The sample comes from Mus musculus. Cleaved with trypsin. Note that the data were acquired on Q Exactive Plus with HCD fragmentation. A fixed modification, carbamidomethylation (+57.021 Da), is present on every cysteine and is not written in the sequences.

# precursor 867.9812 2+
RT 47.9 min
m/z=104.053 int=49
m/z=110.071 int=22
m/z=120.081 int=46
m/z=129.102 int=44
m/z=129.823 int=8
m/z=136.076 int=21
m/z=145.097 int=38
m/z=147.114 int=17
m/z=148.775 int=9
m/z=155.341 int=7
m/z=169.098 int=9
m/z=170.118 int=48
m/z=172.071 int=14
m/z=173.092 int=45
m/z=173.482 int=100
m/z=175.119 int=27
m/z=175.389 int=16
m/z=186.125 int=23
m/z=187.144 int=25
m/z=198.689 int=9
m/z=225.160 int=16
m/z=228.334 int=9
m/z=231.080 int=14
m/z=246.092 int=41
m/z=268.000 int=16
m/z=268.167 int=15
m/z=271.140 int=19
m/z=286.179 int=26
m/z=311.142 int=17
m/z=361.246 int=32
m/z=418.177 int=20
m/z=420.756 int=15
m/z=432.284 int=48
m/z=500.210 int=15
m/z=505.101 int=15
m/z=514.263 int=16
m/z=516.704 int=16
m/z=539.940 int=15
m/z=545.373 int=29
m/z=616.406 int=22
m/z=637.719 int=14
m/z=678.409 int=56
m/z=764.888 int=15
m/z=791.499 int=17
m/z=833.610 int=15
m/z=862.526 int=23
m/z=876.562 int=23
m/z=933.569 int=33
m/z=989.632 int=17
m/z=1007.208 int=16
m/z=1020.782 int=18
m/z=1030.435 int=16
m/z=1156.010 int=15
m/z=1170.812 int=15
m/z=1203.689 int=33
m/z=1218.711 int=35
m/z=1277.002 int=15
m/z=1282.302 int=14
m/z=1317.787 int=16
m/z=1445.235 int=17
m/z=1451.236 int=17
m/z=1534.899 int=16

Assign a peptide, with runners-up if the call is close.
TAMNVNDLFLAIAK[+86.0368]K
Reliability: 0.90

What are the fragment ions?
imm. M (104.053) | imm. F (120.081) | y_1-H2O (129.102) | a_2 (145.097) | y_1 (147.114) | b_2 (173.092) | y_2 (361.246) | b_4 (418.177) | y_3 (432.284) | b_5-NH3 (500.210) | y_4 (545.373) | y_5 (616.406) | y_7 (876.562) | y_8 (989.632) | y_10 (1218.711) | y_11 (1317.787)

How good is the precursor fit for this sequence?
By calculation the m/z is 867.9766, which means an error of +5.3 ppm.

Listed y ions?
y1, y2, y3, y4, y5, y7, y8, y10 and y11.

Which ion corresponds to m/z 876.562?
That peak, m/z 876.562, is y_7: the last 7 residues (FLAIAKK), charge 1+.